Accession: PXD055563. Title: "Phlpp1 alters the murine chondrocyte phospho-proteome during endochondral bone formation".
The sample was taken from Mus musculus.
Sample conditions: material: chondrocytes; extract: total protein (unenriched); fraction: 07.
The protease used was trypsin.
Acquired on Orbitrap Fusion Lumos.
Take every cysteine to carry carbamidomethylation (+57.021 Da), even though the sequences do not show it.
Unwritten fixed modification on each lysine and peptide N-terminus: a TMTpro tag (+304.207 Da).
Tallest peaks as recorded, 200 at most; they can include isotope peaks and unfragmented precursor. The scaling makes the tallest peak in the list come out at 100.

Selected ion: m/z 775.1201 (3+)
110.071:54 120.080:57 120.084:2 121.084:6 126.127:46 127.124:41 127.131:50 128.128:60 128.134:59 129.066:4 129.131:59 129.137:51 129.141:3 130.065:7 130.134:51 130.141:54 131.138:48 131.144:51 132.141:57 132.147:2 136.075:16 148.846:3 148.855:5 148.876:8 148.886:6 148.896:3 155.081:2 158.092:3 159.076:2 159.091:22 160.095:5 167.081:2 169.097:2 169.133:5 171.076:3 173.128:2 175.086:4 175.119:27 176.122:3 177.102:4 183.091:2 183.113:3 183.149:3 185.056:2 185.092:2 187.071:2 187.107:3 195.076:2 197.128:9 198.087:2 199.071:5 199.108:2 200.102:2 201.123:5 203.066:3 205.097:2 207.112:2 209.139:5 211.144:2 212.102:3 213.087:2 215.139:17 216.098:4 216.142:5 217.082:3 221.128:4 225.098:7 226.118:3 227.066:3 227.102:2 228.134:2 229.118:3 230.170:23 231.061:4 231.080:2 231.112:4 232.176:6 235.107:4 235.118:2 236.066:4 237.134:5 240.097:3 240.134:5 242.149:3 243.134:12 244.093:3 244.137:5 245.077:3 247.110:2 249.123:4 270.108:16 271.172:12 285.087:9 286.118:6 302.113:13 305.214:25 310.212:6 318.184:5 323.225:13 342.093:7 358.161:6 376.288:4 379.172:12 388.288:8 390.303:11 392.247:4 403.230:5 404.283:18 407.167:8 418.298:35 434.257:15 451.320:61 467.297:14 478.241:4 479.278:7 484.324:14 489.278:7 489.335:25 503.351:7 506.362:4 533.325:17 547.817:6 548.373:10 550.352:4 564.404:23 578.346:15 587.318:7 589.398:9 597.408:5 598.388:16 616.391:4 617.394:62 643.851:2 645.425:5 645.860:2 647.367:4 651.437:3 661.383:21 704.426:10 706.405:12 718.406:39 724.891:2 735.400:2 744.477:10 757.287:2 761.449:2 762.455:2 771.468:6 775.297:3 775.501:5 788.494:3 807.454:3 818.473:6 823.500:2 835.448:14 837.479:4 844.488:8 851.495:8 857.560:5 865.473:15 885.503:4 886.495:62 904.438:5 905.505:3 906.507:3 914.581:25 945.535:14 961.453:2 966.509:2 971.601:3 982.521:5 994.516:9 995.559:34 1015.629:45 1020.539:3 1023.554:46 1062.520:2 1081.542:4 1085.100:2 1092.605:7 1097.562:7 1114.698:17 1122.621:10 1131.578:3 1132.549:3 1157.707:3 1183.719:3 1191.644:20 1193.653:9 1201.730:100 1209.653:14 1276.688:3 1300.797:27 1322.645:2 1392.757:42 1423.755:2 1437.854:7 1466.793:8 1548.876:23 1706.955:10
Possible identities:
1. IAQPGDHVSVTGIFLPVLR (0.99)
Mods: only the fixed ones
Elemental formula: C101[13C]7H176N26[15N]2O28
Monoisotopic mass: 2322.3384 Da
Mass error: +0.0 ppm
Cleavages seen: 15 of 18
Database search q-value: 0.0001
Taxon: Mus musculus
Measured neutral mass: 2322.338 Da
Residues whose order the peaks leave open: P4-G5, P16-L18
Identified fragments: 110.071 -> imm. H | 120.080 -> imm. F | 121.084 -> imm. F+i | 126.127 -> tag reporter | 127.124 -> tag reporter | 127.131 -> tag reporter | 128.128 -> tag reporter | 128.134 -> tag reporter | 129.131 -> tag reporter | 129.137 -> tag reporter | 129.141 -> tag reporter | 130.134 -> tag reporter | 130.141 -> tag reporter | 131.138 -> tag reporter | 131.144 -> tag reporter | 132.141 -> tag reporter | 132.147 -> tag reporter | 155.081 -> internal PG | 158.092 -> y1-NH3 | 159.076 -> internal TG | 169.097 -> internal VS-H2O | 169.133 -> internal PV-CO | 173.128 -> internal VT-CO | 175.119 -> y1 | 176.122 -> y1+i | 183.113 -> internal VT-H2O | 183.149 -> internal LP-CO | 187.107 -> internal VS | 197.128 -> internal PV | 200.102 -> internal AQ | 201.123 -> internal VT | 209.139 -> internal HV-CO | 211.144 -> internal LP | 226.118 -> internal QP | 237.134 -> internal HV | 270.108 -> internal PGD | 305.214 -> tag ion | 310.212 -> internal LPV | 390.303 -> a1 | 407.167 -> internal PGDH | 418.298 -> b1 | 467.297 -> y4-NH3 | 484.324 -> y4 | 489.335 -> b2 | 589.398 -> a3 | 597.408 -> y5 | 617.394 -> b3 | 645.860 -> b10-H2O(2+) | 724.891 -> b12-H2O(2+) | 744.477 -> y6 | 771.468 -> b5 | 857.560 -> y7 | 886.495 -> b6 | 914.581 -> y8 | 995.559 -> a7 | 1015.629 -> y9 | 1023.554 -> b7 | 1114.698 -> y10 | 1122.621 -> b8 | 1183.719 -> y11-H2O | 1191.644 -> b9-H2O | 1201.730 -> y11 | 1209.653 -> b9 | 1300.797 -> y12 | 1437.854 -> y13 | 1466.793 -> b12 | 1706.955 -> y16
Further peaks fit a co-eluting peptide: EVQGFESSTFSGYFK (3+, m/z 774.40): 451.320 -> y1 | 533.325 -> b2 | 598.388 -> y2 | 661.383 -> b3 | 718.406 -> b4 | 761.449 -> y3 | 818.473 -> y4 | 865.473 -> b5 | 905.505 -> y5 | 994.516 -> b6 | 1081.542 -> b7